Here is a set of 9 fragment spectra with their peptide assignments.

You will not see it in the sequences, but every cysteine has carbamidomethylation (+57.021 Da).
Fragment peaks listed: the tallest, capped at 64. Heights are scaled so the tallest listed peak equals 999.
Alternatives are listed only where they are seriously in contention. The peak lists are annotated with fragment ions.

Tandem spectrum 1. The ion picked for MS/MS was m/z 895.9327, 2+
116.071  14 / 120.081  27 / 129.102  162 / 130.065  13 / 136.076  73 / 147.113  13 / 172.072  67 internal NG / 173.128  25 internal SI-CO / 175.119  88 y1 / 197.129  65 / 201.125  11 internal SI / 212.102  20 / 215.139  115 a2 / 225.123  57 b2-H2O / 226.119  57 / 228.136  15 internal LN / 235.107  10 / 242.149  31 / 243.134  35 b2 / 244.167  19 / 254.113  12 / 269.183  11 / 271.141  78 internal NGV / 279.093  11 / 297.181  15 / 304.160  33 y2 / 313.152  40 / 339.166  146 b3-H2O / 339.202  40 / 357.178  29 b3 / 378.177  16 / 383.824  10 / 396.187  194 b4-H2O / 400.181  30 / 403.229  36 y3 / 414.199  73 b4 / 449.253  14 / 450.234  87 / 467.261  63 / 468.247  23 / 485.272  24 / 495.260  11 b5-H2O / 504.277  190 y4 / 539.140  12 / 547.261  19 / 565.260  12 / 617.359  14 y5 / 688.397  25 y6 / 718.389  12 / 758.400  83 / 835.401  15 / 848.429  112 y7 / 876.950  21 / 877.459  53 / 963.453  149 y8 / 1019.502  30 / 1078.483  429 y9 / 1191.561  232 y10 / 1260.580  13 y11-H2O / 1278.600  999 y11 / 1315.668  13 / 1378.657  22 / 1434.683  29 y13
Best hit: ELNGVSIDDCAITVER
Match probability: 99%
Backbone bonds with an ion: 14 of 15; Protein match: Polyadenylate-binding protein (Tb09.211.2150, Q38DU2); Residues: 155-170

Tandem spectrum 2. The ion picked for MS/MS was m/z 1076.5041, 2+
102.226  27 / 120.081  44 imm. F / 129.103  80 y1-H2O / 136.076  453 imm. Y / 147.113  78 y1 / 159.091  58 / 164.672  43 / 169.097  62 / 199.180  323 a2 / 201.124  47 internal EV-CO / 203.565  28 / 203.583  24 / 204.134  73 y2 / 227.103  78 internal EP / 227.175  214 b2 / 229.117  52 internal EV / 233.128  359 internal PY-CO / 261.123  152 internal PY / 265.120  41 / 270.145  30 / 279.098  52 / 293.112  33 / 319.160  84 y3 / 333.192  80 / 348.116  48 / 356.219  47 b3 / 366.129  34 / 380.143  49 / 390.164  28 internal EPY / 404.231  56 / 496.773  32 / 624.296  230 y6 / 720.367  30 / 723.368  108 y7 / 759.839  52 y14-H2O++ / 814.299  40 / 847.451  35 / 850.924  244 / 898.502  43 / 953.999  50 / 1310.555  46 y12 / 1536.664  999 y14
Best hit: LLEPYPEEDDEVVSAFDGK
Match probability: 99%
Backbone bonds with an ion: 9 of 18; Protein match: Coatomer subunit beta (Q9NFU6); Residues: 898-916

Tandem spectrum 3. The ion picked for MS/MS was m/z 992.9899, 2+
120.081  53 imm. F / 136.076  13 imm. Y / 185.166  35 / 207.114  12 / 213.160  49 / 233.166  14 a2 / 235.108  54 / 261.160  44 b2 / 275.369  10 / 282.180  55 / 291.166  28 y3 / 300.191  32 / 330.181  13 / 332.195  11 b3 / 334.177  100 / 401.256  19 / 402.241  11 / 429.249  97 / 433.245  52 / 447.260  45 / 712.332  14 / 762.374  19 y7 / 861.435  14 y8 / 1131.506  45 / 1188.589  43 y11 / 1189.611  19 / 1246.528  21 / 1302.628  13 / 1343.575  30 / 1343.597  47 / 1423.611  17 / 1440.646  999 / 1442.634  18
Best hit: IFASYAGSPMVVWDAVSGK
Match probability: 90%
Backbone bonds with an ion: 6 of 18; Protein match: Uncharacterized protein (Tb11.47.0007, Q387B0); Residues: 211-229

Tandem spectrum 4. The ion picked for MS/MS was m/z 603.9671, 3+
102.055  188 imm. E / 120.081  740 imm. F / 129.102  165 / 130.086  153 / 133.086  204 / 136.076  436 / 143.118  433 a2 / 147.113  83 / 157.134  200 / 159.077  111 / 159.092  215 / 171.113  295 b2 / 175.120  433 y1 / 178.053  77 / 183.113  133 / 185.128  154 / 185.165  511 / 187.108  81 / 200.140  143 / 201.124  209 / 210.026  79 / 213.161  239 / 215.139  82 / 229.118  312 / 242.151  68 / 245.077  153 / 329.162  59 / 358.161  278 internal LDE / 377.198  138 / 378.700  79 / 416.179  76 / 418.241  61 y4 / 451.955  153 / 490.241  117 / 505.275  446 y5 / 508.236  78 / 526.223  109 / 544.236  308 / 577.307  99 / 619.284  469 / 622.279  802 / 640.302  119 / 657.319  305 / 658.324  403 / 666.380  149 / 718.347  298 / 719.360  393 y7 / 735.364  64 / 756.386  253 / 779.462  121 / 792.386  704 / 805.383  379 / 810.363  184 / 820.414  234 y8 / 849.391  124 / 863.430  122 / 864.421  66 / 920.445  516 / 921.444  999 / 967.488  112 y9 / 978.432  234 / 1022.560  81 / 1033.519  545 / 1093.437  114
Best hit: AVSDLDELFTDVSAATR
Match probability: 90%
Backbone bonds with an ion: 7 of 16; Protein match: Integral membrane bound transporter domain-containing protein (Tb09.211.2880, Q38DL7); Residues: 402-418

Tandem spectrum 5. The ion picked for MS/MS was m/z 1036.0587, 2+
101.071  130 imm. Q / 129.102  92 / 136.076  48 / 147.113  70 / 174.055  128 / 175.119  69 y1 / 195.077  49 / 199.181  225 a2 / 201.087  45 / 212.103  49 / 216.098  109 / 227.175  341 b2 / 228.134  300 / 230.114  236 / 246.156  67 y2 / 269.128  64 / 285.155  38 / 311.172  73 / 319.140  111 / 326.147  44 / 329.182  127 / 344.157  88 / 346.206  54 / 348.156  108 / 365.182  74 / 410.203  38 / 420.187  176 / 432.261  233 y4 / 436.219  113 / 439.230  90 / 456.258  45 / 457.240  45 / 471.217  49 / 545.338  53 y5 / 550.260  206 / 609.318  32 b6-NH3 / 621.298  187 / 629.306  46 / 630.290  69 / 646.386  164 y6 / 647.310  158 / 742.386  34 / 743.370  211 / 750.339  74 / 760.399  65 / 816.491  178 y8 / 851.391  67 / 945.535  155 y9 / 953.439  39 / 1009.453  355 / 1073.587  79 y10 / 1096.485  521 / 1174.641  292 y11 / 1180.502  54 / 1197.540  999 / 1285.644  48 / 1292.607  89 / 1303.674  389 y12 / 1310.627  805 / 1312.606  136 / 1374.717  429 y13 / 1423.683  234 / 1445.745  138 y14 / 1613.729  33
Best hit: LLLDGNAAETQEGLTISVAR
Match probability: 99%
Backbone bonds with an ion: 13 of 19; Protein match: Archaic translocase outer mitochondrial membrane 40 (Tb09.211.1240, Q38E31); Residues: 80-99

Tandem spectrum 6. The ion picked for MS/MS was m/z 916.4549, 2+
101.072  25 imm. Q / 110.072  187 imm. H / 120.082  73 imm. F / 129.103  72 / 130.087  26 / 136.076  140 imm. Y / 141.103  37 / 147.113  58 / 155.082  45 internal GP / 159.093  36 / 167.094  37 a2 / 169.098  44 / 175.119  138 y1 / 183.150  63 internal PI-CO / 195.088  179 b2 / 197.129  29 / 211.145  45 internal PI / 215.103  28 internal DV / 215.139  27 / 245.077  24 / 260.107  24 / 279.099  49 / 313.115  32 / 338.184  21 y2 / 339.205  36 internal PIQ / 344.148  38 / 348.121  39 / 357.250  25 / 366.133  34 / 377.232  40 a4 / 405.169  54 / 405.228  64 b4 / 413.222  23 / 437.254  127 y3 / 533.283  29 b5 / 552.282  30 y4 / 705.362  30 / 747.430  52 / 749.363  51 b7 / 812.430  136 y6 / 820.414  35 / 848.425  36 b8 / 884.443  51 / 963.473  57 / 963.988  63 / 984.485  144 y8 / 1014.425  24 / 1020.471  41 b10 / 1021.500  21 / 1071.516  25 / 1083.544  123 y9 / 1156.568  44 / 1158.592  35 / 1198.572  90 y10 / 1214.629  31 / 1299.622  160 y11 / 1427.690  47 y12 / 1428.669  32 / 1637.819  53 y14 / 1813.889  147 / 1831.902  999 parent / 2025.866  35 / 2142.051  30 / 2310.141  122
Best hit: HGPIQTDVGDFIDVYR
Match probability: 99%
Backbone bonds with an ion: 11 of 15; Protein match: Mitochondrial import inner membrane translocase subunit TIM50 (Tb10.70.3070, Q38BI2); Residues: 209-224

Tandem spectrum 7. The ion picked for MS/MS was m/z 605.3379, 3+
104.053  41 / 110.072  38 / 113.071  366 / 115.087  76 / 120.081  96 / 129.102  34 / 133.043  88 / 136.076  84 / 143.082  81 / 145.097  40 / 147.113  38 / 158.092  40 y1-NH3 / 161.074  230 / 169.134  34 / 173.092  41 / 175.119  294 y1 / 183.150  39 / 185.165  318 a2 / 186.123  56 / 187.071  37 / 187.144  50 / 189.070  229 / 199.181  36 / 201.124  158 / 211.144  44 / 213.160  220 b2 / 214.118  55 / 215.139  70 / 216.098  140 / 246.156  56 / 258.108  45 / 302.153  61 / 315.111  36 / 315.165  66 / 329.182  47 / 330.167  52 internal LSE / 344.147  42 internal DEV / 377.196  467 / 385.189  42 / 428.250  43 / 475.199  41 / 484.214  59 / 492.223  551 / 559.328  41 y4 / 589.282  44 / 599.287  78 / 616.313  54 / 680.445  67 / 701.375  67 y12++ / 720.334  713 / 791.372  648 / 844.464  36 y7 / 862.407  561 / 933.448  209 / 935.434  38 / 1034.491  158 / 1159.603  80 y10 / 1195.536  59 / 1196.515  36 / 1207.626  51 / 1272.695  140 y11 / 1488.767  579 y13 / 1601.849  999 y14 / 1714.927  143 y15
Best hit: VLLSELSVEGLDEVRR
Match probability: 99%
Backbone bonds with an ion: 9 of 15; Protein match: CFAP410 C-terminal domain-containing protein (Tb09.211.3240, Q38DI2); Residues: 270-285

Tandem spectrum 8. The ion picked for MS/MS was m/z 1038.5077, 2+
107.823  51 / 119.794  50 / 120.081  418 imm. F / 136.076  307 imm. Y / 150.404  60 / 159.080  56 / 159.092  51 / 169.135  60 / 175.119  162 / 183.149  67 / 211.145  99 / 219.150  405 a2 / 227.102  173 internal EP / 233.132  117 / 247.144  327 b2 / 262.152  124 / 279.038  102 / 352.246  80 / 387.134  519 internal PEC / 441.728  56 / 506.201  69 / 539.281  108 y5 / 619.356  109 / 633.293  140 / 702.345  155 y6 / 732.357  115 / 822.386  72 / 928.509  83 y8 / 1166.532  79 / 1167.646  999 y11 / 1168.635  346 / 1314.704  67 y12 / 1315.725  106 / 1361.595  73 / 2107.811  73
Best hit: FVEPECFPAALLYFTGSK
Match probability: 90%
Backbone bonds with an ion: 6 of 17; Protein match: Mitochondrial DNA polymerase beta-PAK (Tb05.26K5.490, Q57ZV5); Residues: 625-642

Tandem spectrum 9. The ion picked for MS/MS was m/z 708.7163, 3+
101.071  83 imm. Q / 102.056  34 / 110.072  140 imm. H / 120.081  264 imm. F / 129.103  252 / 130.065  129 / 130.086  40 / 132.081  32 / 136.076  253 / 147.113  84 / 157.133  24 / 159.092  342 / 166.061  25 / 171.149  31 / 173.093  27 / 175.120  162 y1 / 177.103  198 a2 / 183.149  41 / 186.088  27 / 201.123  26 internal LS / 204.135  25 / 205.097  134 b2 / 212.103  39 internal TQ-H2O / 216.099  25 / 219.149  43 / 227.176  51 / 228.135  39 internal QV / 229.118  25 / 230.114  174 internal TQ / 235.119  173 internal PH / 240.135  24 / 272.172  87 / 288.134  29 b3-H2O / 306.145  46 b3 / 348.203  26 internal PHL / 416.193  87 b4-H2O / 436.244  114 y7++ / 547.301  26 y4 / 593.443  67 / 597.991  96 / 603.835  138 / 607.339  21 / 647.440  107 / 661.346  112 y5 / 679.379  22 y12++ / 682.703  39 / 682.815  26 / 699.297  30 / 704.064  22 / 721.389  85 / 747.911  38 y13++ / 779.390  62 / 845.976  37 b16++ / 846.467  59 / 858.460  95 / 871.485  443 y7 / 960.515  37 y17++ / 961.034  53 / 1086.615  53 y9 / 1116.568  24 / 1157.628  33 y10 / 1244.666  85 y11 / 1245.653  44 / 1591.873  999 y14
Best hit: GFTQVPHLSASKPINLMQR
Match probability: 99%
Backbone bonds with an ion: 13 of 18; Protein match: Inactive metacaspase-4 (MCA4, Q8T8E5); Residues: 321-339

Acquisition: Species: Trypanosoma brucei. Protease used: trypsin. Spectrometer: Q Exactive. The peak lists were processed by MaxQuant, which moves fragments of known charge to their 1+ m/z.